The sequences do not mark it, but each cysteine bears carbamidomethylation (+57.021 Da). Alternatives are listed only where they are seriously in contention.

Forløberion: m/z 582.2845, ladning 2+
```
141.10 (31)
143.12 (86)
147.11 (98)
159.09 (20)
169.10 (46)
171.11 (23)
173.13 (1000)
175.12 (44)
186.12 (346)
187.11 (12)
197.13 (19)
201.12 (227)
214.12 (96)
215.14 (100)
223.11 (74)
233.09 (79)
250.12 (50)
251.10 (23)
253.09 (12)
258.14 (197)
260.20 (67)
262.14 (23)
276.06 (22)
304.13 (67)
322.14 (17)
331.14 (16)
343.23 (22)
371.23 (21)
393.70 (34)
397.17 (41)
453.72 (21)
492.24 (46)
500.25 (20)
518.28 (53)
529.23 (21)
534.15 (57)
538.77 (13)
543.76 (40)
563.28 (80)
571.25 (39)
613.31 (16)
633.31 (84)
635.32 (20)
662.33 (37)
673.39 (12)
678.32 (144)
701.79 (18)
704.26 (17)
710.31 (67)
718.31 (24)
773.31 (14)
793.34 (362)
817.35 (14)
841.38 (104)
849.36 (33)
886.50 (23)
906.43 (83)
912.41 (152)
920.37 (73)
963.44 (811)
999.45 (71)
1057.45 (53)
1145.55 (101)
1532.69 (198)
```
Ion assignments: 147.11 y1, 260.20 y2, 518.28 y4, 633.31 y5, 793.34 y6, 397.17 y6++, 906.43 y7, 453.72 y7++, 963.44 y8, 538.77 y9++, 201.12 b2, 258.14 b3, 371.23 b4, 999.45 b9-H2O, 173.13 a2, 343.23 a4, 143.12 int. LG-CO, 171.11 int. LG, 276.06 int. CD, 331.14 int. GLC, 534.15 int. CDEE
Candidates: {"SLGLCDEEIK": "secure"}
Theoretical neutral mass: 1162.5540 Da
Error: +0.4 ppm
Explained intensity: 58%
Cleavages seen: 8 of 9
Protein match: Leucine--tRNA ligase (lars-1, Q09996)
Position in protein: 160-169
Organism: Caenorhabditis elegans

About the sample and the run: Sampled organism(s): Caenorhabditis elegans. Recorded for this sample: material: whole worm lysate, RNA bait pulldown; time: gravid adult; medium: NGM plates with E. coli HB101. Proteins were proteolysed with trypsin. Spectra from Q Exactive. Note that fragments of known charge are reported as if singly charged.